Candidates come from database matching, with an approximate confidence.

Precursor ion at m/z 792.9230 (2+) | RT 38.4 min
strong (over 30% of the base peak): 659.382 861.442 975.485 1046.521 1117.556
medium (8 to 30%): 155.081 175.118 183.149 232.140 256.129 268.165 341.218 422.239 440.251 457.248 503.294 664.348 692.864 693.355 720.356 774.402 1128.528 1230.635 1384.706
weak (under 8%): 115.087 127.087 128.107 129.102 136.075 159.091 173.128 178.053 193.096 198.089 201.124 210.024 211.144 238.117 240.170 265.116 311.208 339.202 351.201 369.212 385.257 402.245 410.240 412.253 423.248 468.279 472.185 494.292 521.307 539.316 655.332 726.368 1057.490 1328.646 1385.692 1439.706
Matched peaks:
| m/z | ion |
|---|---|
| 175.118 | y1 |
| 232.140 | y2 |
| 402.245 | y4 |
| 503.294 | y5 |
| 659.382 | y7 |
| 774.402 | y8 |
| 861.442 | y9 |
| 975.485 | y10 |
| 1046.521 | y11 |
| 1117.556 | y12 |
| 1230.635 | y13 |
| 664.348 | y14++ |
| 1384.706 | y15 |
| 692.864 | y15++ |
| 201.124 | b2 |
| 468.279 | b5 |
| 539.316 | b6 |
| 521.307 | b6-H2O |
| 173.128 | a2 |
| 127.087 | internal-GP-CO |
| 155.081 | internal-GP |
| 183.149 | internal-PL-CO |
| 211.144 | internal-PL |
| 238.117 | internal-TGP-H2O |
| 256.129 | internal-TGP |
| 268.165 | internal-GPL |
| 339.202 | internal-GPLA |
| 369.212 | internal-TGPL |
Match: VTGPLAANSDGVTGIGR
Conf.: near certain
Alternative assignments: none close
Modifications: none
Molecular formula: C66H113N21O24
Calculated mass: 1583.8267 Da
Error: +3.0 ppm
Bonds covered: 13 of 16
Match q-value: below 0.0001
Protein match: GTP cyclohydrolase 1 type 2 homolog (RAM_05950, A0A9R0NSB6)
Residues whose order the peaks leave open: V1-T2, G11-V12, G14-I15

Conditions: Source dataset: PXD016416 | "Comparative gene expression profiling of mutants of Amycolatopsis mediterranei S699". The sample originates from Amycolatopsis mediterranei S699. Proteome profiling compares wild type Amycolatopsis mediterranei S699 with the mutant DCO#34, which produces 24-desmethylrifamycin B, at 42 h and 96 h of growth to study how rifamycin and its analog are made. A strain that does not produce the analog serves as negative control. Sample conditions: material: cells. The peptides result from digestion with trypsin. The instrument was Q Exactive.